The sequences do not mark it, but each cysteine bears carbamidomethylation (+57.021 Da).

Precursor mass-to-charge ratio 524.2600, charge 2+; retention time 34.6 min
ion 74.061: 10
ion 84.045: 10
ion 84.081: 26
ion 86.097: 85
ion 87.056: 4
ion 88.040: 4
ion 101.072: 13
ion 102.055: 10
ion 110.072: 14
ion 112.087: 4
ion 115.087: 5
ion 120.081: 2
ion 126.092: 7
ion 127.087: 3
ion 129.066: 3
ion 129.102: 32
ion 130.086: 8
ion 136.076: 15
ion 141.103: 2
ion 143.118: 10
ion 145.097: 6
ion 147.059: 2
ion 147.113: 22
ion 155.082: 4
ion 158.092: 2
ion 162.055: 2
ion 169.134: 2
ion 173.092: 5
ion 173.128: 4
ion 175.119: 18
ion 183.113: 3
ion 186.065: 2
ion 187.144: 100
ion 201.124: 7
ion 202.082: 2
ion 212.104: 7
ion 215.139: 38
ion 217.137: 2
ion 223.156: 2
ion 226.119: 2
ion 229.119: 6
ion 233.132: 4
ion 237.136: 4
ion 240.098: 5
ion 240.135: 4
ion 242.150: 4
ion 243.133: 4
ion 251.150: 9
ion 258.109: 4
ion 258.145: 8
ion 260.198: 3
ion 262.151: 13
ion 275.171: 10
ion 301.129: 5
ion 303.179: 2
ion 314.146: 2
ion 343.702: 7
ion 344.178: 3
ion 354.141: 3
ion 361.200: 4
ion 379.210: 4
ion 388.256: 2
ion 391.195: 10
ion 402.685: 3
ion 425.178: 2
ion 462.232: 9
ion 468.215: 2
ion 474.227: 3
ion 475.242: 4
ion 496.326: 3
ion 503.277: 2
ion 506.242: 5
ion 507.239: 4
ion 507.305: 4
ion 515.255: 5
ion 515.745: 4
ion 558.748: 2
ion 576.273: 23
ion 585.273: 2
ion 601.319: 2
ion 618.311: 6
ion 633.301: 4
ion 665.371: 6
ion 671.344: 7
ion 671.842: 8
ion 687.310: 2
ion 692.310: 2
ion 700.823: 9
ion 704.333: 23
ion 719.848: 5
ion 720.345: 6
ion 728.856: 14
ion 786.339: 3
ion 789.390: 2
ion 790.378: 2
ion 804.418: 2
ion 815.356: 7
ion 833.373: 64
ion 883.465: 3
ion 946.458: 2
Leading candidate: TLQ[+0.9840]QNAESR (confidence 99%)
Elemental formula: C41H70N14O18 | Theoretical neutral mass: 1046.4993 Da | Precursor error: +5.9 ppm | Explained intensity: 54% | Bonds covered: 8 of 8 | Protein's organism: Homo sapiens | Residues whose order the peaks leave open: none
Ions assigned: 175.119: y1; 262.151: y2; 391.195: y3; 462.232: y4; 576.273: y5; 704.333: y6; 833.373: y7; 946.458: y8; 215.139: b2; 344.178: b3; 158.092: y1-NH3; 687.310: y6-NH3; 815.356: y7-H2O; 74.061: a1; 187.144: a2; 515.255: precursor-H2O 2+; 515.745: precursor-NH3 2+; 243.133: int(LQ[+0.9840]); 258.109: int(Q[+0.9840]Q); 314.146: int(QNA); 84.045: immonium E-H2O; 86.097: immonium L/I; 87.056: immonium N; 101.072: immonium Q; 102.055: immonium E; 112.087: immonium R-NH3

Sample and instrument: Sample from Homo sapiens. Fragmentation type: HCD.